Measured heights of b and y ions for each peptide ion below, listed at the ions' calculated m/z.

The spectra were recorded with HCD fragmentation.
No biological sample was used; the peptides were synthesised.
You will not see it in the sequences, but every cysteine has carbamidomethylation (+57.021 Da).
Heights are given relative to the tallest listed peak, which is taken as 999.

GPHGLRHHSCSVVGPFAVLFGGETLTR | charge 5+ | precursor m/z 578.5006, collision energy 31
moz:155.0815; intensity:32; id:b2 | moz:175.1190; intensity:67; id:y1 | moz:245.6528; intensity:5; id:y4++ | moz:276.1666; intensity:106; id:y2 | moz:389.2507; intensity:103; id:y3 | moz:409.5247; intensity:30; id:b11+++ | moz:440.7298; intensity:78; id:y8++ | moz:442.5475; intensity:28; id:b12+++ |
moz:446.7361; intensity:10; id:b8++ | moz:462.2459; intensity:7; id:b5 | moz:475.5703; intensity:26; id:b13+++ | moz:490.2984; intensity:257; id:y4 | moz:494.5775; intensity:248; id:b14+++ | moz:497.2718; intensity:7; id:y9++ | moz:526.9284; intensity:139; id:b15+++ | moz:546.8060; intensity:10; id:y10++ |
moz:570.2674; intensity:42; id:b10++ | moz:575.9512; intensity:96; id:b16+++ | moz:599.6302; intensity:123; id:b17+++ | moz:613.7834; intensity:140; id:b11++ | moz:619.3409; intensity:81; id:y5 | moz:632.6530; intensity:6; id:b18+++ | moz:663.3176; intensity:261; id:b12++ | moz:676.3624; intensity:294; id:y6 |
moz:712.8519; intensity:305; id:b13++ | moz:733.3839; intensity:956; id:y7 | moz:741.3625; intensity:999; id:b14++ | moz:755.4059; intensity:23; id:b7 | moz:789.8890; intensity:22; id:b15++ | moz:863.4232; intensity:461; id:b16++ | moz:880.4523; intensity:619; id:y8 | moz:892.4649; intensity:20; id:b8 |
moz:898.9417; intensity:556; id:b17++ | moz:948.4760; intensity:165; id:b18++ | moz:993.5364; intensity:159; id:y9 | moz:1005.0179; intensity:20; id:b19++ | moz:1092.6047; intensity:28; id:y10 | moz:1163.6418; intensity:17; id:y11

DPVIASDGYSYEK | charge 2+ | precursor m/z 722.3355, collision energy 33
moz:147.1128; intensity:59; id:y1 | moz:213.0870; intensity:467; id:b2 | moz:276.1554; intensity:69; id:y2 | moz:312.1554; intensity:999; id:b3 | moz:425.2395; intensity:155; id:b4 | moz:439.2187; intensity:133; id:y3 | moz:496.2766; intensity:70; id:b5 | moz:526.2507; intensity:216; id:y4 |
moz:583.3086; intensity:12; id:b6 | moz:616.2957; intensity:3; id:y11++ | moz:664.8221; intensity:7; id:y12++ | moz:689.3141; intensity:40; id:y5 | moz:746.3356; intensity:203; id:y6 | moz:755.3570; intensity:7; id:b8 | moz:861.3625; intensity:78; id:y7 | moz:918.4203; intensity:3; id:b9 |
moz:948.3945; intensity:255; id:y8 | moz:1005.4524; intensity:6; id:b10 | moz:1019.4316; intensity:527; id:y9 | moz:1132.5157; intensity:302; id:y10 | moz:1231.5841; intensity:60; id:y11

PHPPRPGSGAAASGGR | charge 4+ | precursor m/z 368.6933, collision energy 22
moz:145.0846; intensity:27; id:y3++ | moz:175.1190; intensity:57; id:y1 | moz:188.6006; intensity:207; id:y4++ | moz:215.1159; intensity:44; id:b4++ | moz:224.1192; intensity:71; id:y5++ | moz:232.1404; intensity:79; id:y2 | moz:235.1190; intensity:937; id:b2 | moz:289.1619; intensity:464; id:y3 |
moz:376.1939; intensity:897; id:y4 | moz:413.2180; intensity:79; id:y14+++ | moz:429.2245; intensity:62; id:b4 | moz:442.2303; intensity:109; id:b9++ | moz:447.2310; intensity:219; id:y5 | moz:477.7488; intensity:591; id:b10++ | moz:513.2674; intensity:999; id:b11++ | moz:548.7859; intensity:240; id:b12++

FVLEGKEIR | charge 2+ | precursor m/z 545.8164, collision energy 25
moz:175.1190; intensity:53; id:y1 | moz:247.1441; intensity:571; id:b2 | moz:288.2030; intensity:311; id:y2 | moz:301.6847; intensity:15; id:y5++ | moz:360.2282; intensity:127; id:b3 | moz:366.2060; intensity:40; id:y6++ | moz:417.2456; intensity:63; id:y3 | moz:422.7480; intensity:999; id:y7++ |
moz:472.2822; intensity:239; id:y8++ | moz:489.2708; intensity:73; id:b4 | moz:545.3406; intensity:57; id:y4 | moz:602.3621; intensity:402; id:y5 | moz:674.3872; intensity:24; id:b6 | moz:731.4046; intensity:376; id:y6 | moz:803.4298; intensity:165; id:b7 | moz:844.4887; intensity:752; id:y7 |
moz:916.5139; intensity:26; id:b8 | moz:943.5571; intensity:21; id:y8

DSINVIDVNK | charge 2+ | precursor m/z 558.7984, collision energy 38
moz:147.1128; intensity:192; id:y1 | moz:203.0663; intensity:343; id:b2 | moz:261.1557; intensity:999; id:y2 | moz:316.1503; intensity:119; id:b3 | moz:360.2242; intensity:555; id:y3 | moz:430.1932; intensity:140; id:b4 | moz:475.2511; intensity:780; id:y4 | moz:529.2617; intensity:75; id:b5 |
moz:588.3351; intensity:735; id:y5 | moz:687.4036; intensity:322; id:y6 | moz:801.4465; intensity:480; id:y7 | moz:914.5306; intensity:41; id:y8

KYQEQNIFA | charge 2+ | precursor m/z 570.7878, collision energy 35
moz:237.1234; intensity:999; id:y2 | moz:292.1656; intensity:104; id:b2 | moz:339.1663; intensity:68; id:b5++ | moz:396.1878; intensity:64; id:b6++ | moz:420.2242; intensity:195; id:b3 | moz:452.7298; intensity:44; id:b7++ | moz:549.2667; intensity:157; id:b4 | moz:677.3253; intensity:200; id:b5 |
moz:791.3682; intensity:595; id:b6 | moz:904.4523; intensity:282; id:b7

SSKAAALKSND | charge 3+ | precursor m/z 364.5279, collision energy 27
moz:134.0448; intensity:493; id:y1 | moz:175.0713; intensity:130; id:b2 | moz:223.1239; intensity:85; id:b5++ | moz:248.0877; intensity:35; id:y2 | moz:258.6425; intensity:85; id:b6++ | moz:288.6530; intensity:60; id:y5++ | moz:303.1663; intensity:105; id:b3 | moz:324.1716; intensity:38; id:y6++ |
moz:335.1198; intensity:114; id:y3 | moz:374.2034; intensity:413; id:b4 | moz:422.7480; intensity:83; id:b9++ | moz:445.2405; intensity:700; id:b5 | moz:459.2562; intensity:999; id:y9++ | moz:463.2147; intensity:700; id:y4 | moz:479.7694; intensity:88; id:b10++ | moz:502.7722; intensity:78; id:y10++ |
moz:516.2776; intensity:592; id:b6 | moz:576.2988; intensity:362; id:y5 | moz:629.3617; intensity:234; id:b7 | moz:647.3359; intensity:109; id:y6 | moz:718.3730; intensity:69; id:y7 | moz:789.4101; intensity:81; id:y8

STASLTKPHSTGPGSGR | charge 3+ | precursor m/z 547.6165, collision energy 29
moz:175.1190; intensity:19; id:y1 | moz:189.0870; intensity:250; id:b2 | moz:237.1270; intensity:23; id:y5++ | moz:260.1241; intensity:26; id:b3 | moz:347.1561; intensity:55; id:b4 | moz:428.2070; intensity:33; id:y9++ | moz:462.2509; intensity:47; id:b9++ | moz:473.2467; intensity:87; id:y5 |
moz:476.7334; intensity:201; id:y10++ | moz:505.7669; intensity:24; id:b10++ | moz:530.2681; intensity:114; id:y6 | moz:540.7809; intensity:132; id:y11++ | moz:556.2908; intensity:18; id:b11++ | moz:561.2878; intensity:18; id:b6 | moz:591.3047; intensity:396; id:y12++ | moz:631.3158; intensity:109; id:y7 |
moz:647.8467; intensity:243; id:y13++ | moz:691.3628; intensity:774; id:y14++ | moz:718.3478; intensity:163; id:y8 | moz:726.8813; intensity:999; id:y15++ | moz:777.4052; intensity:25; id:y16++ | moz:855.4067; intensity:24; id:y9 | moz:923.4945; intensity:26; id:b9 | moz:952.4595; intensity:272; id:y10

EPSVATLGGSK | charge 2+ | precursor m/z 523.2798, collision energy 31
moz:147.1128; intensity:19; id:y1 | moz:227.1026; intensity:7; id:b2 | moz:234.1448; intensity:34; id:y2 | moz:291.1663; intensity:51; id:y3 | moz:314.1347; intensity:5; id:b3 | moz:348.1878; intensity:208; id:y4 | moz:413.2031; intensity:5; id:b4 | moz:458.7585; intensity:61; id:y10++ |
moz:461.2718; intensity:154; id:y5 | moz:562.3195; intensity:395; id:y6 | moz:633.3566; intensity:999; id:y7 | moz:732.4250; intensity:104; id:y8 | moz:819.4570; intensity:264; id:y9 | moz:916.5098; intensity:4; id:y10

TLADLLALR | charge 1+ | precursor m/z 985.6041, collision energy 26
moz:175.1190; intensity:171; id:y1 | moz:288.2030; intensity:13; id:y2 | moz:359.2401; intensity:26; id:y3 | moz:401.2031; intensity:20; id:b4 | moz:472.3242; intensity:22; id:y4 | moz:514.2871; intensity:61; id:b5 | moz:585.4083; intensity:999; id:y5 | moz:627.3712; intensity:77; id:b6 |
moz:698.4083; intensity:122; id:b7 | moz:700.4352; intensity:40; id:y6 | moz:884.5564; intensity:15; id:y8

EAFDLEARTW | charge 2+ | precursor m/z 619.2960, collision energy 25
moz:201.0870; intensity:272; id:b2 | moz:205.0972; intensity:145; id:y1 | moz:306.1448; intensity:145; id:y2 | moz:348.1554; intensity:57; id:b3 | moz:388.2085; intensity:30; id:y6++ | moz:445.7220; intensity:14; id:y7++ | moz:462.2459; intensity:170; id:y3 | moz:463.1823; intensity:116; id:b4 |
moz:517.2511; intensity:14; id:b9++ | moz:519.2562; intensity:172; id:y8++ | moz:533.2831; intensity:622; id:y4 | moz:554.7747; intensity:19; id:y9++ | moz:576.2664; intensity:69; id:b5 | moz:662.3256; intensity:999; id:y5 | moz:705.3090; intensity:43; id:b6 | moz:775.4097; intensity:490; id:y6 |
moz:890.4366; intensity:633; id:y7 | moz:932.4472; intensity:105; id:b8 | moz:1033.4949; intensity:80; id:b9 | moz:1037.5051; intensity:363; id:y8 | moz:1108.5422; intensity:28; id:y9

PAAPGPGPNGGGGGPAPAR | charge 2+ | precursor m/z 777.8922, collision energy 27
moz:169.0972; intensity:34; id:b2 | moz:175.1190; intensity:7; id:y1 | moz:240.1343; intensity:53; id:b3 | moz:246.1561; intensity:1; id:y2 | moz:337.1870; intensity:10; id:b4 | moz:343.2088; intensity:19; id:y3 | moz:394.2085; intensity:27; id:b5 | moz:414.2459; intensity:1; id:y4 |
moz:491.2613; intensity:3; id:b6 | moz:504.2545; intensity:6; id:y12++ | moz:511.2987; intensity:3; id:y5 | moz:532.7653; intensity:3; id:y13++ | moz:548.2827; intensity:10; id:b7 | moz:568.3202; intensity:4; id:y6 | moz:581.2916; intensity:104; id:y14++ | moz:609.8024; intensity:38; id:y15++ |
moz:625.3416; intensity:4; id:y7 | moz:658.3287; intensity:999; id:y16++ | moz:682.3631; intensity:6; id:y8 | moz:693.8473; intensity:203; id:y17++ | moz:729.3658; intensity:7; id:y18++ | moz:739.3846; intensity:7; id:y9 | moz:759.3784; intensity:4; id:b9 | moz:796.4060; intensity:16; id:y10 |
moz:910.4490; intensity:2; id:y11 | moz:930.4428; intensity:1; id:b12 | moz:987.4643; intensity:1; id:b13 | moz:1007.5017; intensity:24; id:y12 | moz:1044.4857; intensity:3; id:b14 | moz:1064.5232; intensity:9; id:y13 | moz:1161.5759; intensity:33; id:y14 | moz:1212.5756; intensity:5; id:b16 |
moz:1218.5974; intensity:21; id:y15 | moz:1315.6501; intensity:46; id:y16 | moz:1380.6655; intensity:2; id:b18 | moz:1386.6873; intensity:3; id:y17 | moz:1457.7244; intensity:1; id:y18

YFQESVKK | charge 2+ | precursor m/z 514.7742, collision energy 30
moz:147.1128; intensity:385; id:y1 | moz:275.2078; intensity:193; id:y2 | moz:311.1390; intensity:223; id:b2 | moz:359.7083; intensity:32; id:y6++ | moz:374.2762; intensity:32; id:y3 | moz:433.2425; intensity:305; id:y7++ | moz:439.1976; intensity:56; id:b3 | moz:461.3082; intensity:194; id:y4 |
moz:568.2402; intensity:25; id:b4 | moz:590.3508; intensity:402; id:y5 | moz:718.4094; intensity:999; id:y6 | moz:865.4778; intensity:489; id:y7

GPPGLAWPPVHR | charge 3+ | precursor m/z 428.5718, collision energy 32
moz:155.0815; intensity:468; id:b2 | moz:175.1190; intensity:182; id:y1 | moz:254.6532; intensity:79; id:y4++ | moz:303.1795; intensity:187; id:y5++ | moz:309.1557; intensity:19; id:b4 | moz:312.1779; intensity:50; id:y2 | moz:411.2463; intensity:41; id:y3 | moz:422.2398; intensity:29; id:b5 |
moz:493.2769; intensity:77; id:b6 | moz:508.2990; intensity:561; id:y4 | moz:565.3169; intensity:16; id:y10++ | moz:605.3518; intensity:999; id:y5 | moz:679.3562; intensity:52; id:b7 | moz:791.4311; intensity:230; id:y6 | moz:862.4683; intensity:132; id:y7 | moz:975.5523; intensity:22; id:y8 |
moz:1032.5737; intensity:56; id:y9